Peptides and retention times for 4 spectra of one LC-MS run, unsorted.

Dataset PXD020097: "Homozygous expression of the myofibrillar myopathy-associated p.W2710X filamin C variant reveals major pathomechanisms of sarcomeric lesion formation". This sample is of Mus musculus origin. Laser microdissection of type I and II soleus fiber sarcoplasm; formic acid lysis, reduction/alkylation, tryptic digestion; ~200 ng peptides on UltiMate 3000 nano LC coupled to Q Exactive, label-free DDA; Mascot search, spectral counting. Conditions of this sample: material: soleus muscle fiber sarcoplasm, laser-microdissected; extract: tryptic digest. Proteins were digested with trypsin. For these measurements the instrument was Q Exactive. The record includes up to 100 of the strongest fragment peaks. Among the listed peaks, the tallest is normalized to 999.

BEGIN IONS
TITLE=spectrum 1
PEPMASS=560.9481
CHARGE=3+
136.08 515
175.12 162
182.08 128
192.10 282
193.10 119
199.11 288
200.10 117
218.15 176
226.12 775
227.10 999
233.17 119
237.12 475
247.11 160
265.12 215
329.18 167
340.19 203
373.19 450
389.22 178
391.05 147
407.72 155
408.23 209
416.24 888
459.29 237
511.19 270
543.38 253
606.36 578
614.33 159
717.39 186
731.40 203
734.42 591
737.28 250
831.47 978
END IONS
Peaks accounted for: 218.15 -> y2+, 459.29 -> y4+, 606.36 -> y5+, 734.42 -> y6+, 831.47 -> y7+, 416.24 -> y7++, 265.12 -> b2+, 511.19 -> b4+, 737.28 -> b6+, 329.18 -> y3-NH3+, 717.39 -> y6-NH3+, 407.72 -> y7-NH3++, 247.11 -> b2-H2O+, 237.12 -> a2+, 199.11 -> internal PE-CO, 200.10 -> internal QA, 226.12 -> internal PQ, 227.10 -> internal PE, 340.19 -> internal PEL, 373.19 -> internal PQF, 389.22 -> internal QFI, 614.33 -> internal PQFIQ, 136.08 -> immonium Y
Best candidate: YTMDPELPQFIQAK - high
RT: 76.7 min

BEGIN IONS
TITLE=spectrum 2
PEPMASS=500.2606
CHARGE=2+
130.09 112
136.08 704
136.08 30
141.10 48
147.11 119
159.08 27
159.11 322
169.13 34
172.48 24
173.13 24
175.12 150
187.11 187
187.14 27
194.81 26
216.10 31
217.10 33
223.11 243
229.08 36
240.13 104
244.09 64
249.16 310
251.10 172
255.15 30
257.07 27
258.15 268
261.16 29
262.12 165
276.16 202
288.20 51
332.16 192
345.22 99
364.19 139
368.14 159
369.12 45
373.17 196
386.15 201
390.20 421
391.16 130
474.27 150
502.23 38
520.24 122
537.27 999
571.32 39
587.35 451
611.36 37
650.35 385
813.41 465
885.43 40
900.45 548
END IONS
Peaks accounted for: 147.11 -> y1+, 276.16 -> y2+, 390.20 -> y3+, 537.27 -> y4+, 650.35 -> y5+, 813.41 -> y6+, 900.45 -> y7+, 187.11 -> b2+, 130.09 -> y1-NH3+, 258.15 -> y2-H2O+, 373.17 -> y3-NH3+, 520.24 -> y4-NH3+, 332.16 -> b3-H2O+, 159.11 -> a2+, 216.10 -> internal NE-CO, 223.11 -> internal SY-CO, 244.09 -> internal NE, 251.10 -> internal SY, 261.16 -> internal IF, 262.12 -> internal FN, 364.19 -> internal SYI, 391.16 -> internal FNE, 136.08 -> immonium Y
Best candidate: VSYIFNEK - high
RT: 43.7 min

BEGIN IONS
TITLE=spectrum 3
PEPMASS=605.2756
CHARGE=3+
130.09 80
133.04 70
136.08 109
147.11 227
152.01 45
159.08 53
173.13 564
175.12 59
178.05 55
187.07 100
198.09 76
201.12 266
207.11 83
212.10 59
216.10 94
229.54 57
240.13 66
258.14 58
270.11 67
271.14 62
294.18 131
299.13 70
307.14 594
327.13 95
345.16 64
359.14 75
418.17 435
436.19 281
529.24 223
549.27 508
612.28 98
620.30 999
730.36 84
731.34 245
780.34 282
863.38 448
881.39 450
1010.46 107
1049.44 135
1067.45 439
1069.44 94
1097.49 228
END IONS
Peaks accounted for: 147.11 -> y1+, 307.14 -> y2+, 436.19 -> y3+, 549.27 -> y4+, 620.30 -> y5+, 780.34 -> y6+, 881.39 -> y7+, 1067.45 -> y9+, 216.10 -> b3+, 130.09 -> y1-NH3+, 418.17 -> y3-H2O+, 1049.44 -> y9-H2O+, 198.09 -> b3-H2O+, 529.24 -> b6-H2O+, 159.08 -> internal GE-CO, 173.13 -> internal TV-CO, 187.07 -> internal GE, 201.12 -> internal TV, 240.13 -> internal TVG-H2O, 258.14 -> internal TVG, 345.16 -> internal C[Carbamidomethyl]AL, 133.04 -> immonium C(cam)
Best candidate: AGSMTVTVGETC[Carbamidomethyl]ALEC[Carbamidomethyl]K - high
RT: 53.0 min

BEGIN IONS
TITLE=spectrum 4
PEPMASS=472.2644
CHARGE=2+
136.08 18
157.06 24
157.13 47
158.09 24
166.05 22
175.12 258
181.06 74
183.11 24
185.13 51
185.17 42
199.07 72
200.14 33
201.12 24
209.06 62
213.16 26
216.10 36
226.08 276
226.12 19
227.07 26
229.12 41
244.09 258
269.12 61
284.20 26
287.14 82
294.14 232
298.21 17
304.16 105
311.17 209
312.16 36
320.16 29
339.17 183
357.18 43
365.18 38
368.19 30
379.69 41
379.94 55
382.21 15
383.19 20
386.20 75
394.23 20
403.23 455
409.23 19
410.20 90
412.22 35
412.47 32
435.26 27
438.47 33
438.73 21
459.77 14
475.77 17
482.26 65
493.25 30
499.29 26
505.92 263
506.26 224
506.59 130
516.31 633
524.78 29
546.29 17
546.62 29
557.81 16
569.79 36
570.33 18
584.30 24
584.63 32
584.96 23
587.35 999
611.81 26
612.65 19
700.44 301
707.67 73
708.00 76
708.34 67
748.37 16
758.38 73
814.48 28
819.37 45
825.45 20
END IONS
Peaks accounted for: 175.12 -> y1+, 304.16 -> y2+, 403.23 -> y3+, 516.31 -> y4+, 587.35 -> y5+, 700.44 -> y6+, 814.48 -> y7+, 244.09 -> b2+, 357.18 -> b3+, 158.09 -> y1-NH3+, 287.14 -> y2-NH3+, 386.20 -> y3-NH3+, 499.29 -> y4-NH3+, 570.33 -> y5-NH3+, 226.08 -> b2-H2O+, 227.07 -> b2-NH3+, 339.17 -> b3-H2O+, 410.20 -> b4-H2O+, 216.10 -> a2+, 157.13 -> internal IA-CO, 185.13 -> internal IA, 185.17 -> internal IV-CO, 201.12 -> internal VE-CO, 213.16 -> internal IV, 229.12 -> internal VE, 284.20 -> internal AIV, 298.21 -> internal IAI
Best candidate: ENIAIVER - high
RT: 38.4 min